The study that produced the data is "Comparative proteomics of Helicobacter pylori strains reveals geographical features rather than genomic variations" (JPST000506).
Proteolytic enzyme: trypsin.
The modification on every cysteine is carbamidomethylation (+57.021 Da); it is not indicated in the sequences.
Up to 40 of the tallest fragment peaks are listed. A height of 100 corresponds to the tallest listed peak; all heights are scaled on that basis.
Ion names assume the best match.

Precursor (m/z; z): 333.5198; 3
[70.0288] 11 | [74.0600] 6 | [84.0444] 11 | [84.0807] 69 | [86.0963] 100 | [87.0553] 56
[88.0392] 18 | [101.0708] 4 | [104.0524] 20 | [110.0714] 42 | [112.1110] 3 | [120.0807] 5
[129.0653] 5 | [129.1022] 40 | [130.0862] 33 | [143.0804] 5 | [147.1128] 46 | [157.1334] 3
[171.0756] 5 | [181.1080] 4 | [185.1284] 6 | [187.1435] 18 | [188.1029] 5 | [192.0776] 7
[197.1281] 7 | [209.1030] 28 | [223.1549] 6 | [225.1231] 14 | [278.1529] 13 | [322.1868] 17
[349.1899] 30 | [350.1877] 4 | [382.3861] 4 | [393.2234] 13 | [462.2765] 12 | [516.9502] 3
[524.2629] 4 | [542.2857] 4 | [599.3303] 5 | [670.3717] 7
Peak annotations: 74.0600 y(1) 2+; 84.0807 imm K-NH3; 86.0963 imm L/I; 87.0553 a(1); 104.0524 imm M; 110.0714 imm H; 129.1022 y(1)-H2O; 130.0862 y(1)-NH3; 147.1128 y(1); 157.1334 internal LA-CO; 181.1080 internal AH-CO; 185.1284 internal LA; 188.1029 a(2); 209.1030 internal AH; 278.1529 y(2); 322.1868 internal LAH; 349.1899 y(3); 393.2234 internal AHIA; 462.2765 y(4); 599.3303 y(5); 670.3717 y(6)
Shortlist:
* NTLAHIAMK, very strong, 99%
Formula: C43H75N13O12S
Calculated monoisotopic mass: 997.5379 Da
Mass error: -0.3 ppm
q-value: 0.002
Source protein: Large ribosomal subunit protein uL10 (rplJ, P56036)
Protein positions: 59-67
Neutral mass: 997.538 Da